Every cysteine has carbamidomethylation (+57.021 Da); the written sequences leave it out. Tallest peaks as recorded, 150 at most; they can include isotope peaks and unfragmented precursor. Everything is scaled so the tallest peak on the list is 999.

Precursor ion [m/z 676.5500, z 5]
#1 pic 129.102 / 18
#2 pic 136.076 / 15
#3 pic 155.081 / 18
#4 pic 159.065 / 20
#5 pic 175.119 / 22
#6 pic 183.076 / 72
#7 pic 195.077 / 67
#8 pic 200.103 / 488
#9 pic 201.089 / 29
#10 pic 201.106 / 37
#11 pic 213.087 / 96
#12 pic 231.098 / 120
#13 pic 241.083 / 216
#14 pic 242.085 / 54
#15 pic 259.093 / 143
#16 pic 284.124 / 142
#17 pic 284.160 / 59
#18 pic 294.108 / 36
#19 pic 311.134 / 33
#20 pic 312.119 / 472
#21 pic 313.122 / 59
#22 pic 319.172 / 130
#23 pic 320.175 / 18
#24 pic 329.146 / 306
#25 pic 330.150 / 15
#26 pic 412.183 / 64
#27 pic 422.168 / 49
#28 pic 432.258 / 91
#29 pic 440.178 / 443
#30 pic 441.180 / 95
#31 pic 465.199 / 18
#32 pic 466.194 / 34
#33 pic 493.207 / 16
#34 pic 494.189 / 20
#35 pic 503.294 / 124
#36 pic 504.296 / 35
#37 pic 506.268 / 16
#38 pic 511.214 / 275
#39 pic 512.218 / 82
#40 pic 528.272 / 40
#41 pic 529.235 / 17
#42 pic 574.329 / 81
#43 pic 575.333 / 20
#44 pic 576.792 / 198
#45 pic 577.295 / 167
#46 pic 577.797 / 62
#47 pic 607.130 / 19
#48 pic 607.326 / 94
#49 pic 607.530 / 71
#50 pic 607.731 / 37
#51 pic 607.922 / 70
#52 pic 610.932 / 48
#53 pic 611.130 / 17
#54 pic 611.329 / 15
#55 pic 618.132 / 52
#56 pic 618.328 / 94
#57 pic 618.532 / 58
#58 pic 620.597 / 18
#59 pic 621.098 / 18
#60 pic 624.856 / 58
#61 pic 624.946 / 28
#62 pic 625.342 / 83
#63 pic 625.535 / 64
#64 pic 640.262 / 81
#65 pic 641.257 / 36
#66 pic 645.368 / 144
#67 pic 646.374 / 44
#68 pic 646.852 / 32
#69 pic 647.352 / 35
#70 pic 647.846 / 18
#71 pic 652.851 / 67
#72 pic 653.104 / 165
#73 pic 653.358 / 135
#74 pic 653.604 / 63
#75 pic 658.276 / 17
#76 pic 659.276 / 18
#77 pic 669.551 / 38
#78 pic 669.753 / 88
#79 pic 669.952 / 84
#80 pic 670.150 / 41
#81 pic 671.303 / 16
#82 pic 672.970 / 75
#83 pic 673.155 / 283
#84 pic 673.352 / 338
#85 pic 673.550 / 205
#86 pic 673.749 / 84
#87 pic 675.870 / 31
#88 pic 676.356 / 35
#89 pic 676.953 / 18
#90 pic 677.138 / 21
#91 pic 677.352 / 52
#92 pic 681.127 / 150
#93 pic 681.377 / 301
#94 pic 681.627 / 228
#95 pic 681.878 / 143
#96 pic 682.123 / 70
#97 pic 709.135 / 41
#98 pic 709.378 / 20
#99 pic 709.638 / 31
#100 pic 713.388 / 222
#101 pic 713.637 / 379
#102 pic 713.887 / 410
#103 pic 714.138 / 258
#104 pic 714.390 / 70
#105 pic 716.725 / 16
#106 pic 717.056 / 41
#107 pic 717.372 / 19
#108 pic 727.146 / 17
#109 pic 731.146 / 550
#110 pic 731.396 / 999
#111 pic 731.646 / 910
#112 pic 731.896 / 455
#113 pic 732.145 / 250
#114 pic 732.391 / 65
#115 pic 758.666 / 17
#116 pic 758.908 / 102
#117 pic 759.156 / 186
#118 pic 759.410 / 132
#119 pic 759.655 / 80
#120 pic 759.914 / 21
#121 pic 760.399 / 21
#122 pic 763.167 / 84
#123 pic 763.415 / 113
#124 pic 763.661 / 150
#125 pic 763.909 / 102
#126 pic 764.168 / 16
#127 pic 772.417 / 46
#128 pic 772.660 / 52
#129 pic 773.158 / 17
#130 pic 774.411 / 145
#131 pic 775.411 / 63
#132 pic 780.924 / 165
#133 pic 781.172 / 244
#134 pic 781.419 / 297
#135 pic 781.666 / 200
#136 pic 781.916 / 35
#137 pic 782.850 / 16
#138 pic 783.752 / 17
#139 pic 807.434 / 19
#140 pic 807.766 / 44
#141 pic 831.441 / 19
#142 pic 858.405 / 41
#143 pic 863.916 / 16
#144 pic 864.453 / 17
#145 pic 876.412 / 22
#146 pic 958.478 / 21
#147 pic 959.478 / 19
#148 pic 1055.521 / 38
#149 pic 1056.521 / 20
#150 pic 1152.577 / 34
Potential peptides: {"EEAQAEIEQYRLQREKEFKAKEAAALGSR": "90%"}
PTMs: none | Monoisotopic mass: 3377.7328 Da | Backbone bonds with an ion: 9 of 28 | From protein: V-type proton ATPase subunit G 1 (ATP6V1G1, O75348) | Location: 38-66
Peak assignments: 136.076 = imm(Y) | 175.119 = y1 | 231.098 = a2 | 241.083 = b2-H2O | 242.085 = b2-H2O isotope | 259.093 = b2 | 311.134 = internal-EAQ-H2O | 312.119 = b3-H2O | 313.122 = b3-H2O isotope | 319.172 = y3 | 320.175 = y3 isotope | 329.146 = internal-EAQ | 330.150 = internal-EAQ isotope | 432.258 = y4 | 440.178 = b4-H2O | 441.180 = b4-H2O isotope | 503.294 = y5 | 504.296 = y5 isotope | 511.214 = b5-H2O | 512.218 = b5-H2O isotope | 574.329 = y6 | 575.333 = y6 isotope | 624.856 = y12++ | 640.262 = b6-H2O | 645.368 = y7 | 646.374 = y7 isotope | 673.155 = prec-NH3^5 | 673.352 = prec-NH3^5 isotope | 673.550 = prec-NH3^5 2nd isotope | 673.749 = prec-NH3^5 3rd isotope | 774.411 = y8 | 775.411 = y8 isotope

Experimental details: Sample from Homo sapiens. Proteins were proteolysed with trypsin. Fragmentation by HCD.